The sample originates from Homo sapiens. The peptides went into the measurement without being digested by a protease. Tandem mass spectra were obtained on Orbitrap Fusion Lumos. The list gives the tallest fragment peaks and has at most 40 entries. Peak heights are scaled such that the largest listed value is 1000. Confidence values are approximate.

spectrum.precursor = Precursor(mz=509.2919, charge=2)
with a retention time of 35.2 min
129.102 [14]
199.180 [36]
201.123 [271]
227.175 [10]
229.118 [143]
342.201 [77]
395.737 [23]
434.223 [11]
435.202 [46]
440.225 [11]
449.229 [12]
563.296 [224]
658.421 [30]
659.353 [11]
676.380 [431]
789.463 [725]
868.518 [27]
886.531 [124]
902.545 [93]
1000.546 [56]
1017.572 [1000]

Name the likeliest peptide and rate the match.
DIIIKREM
Posterior probability: 0.99

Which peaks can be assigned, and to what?
435.202  y3
563.296  y4
676.380  y5
789.463  y6
902.545  y7
229.118  b2
342.201  b3
868.518  b7
659.353  y5-17
201.123  a2
1017.572  parent
199.180  int II-28
227.175  int II

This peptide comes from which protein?
Protein diaphanous homolog 1 (DIAPH1, O60610), residues 117 to 124.

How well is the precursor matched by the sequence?
The calculated value is m/z 509.2917, and the resulting error is +0.4 ppm.

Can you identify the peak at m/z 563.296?
Identity of m/z 563.296: y4 - the last 4 residues (KREM), charge 1+.

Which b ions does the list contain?
b2, b3 and b7.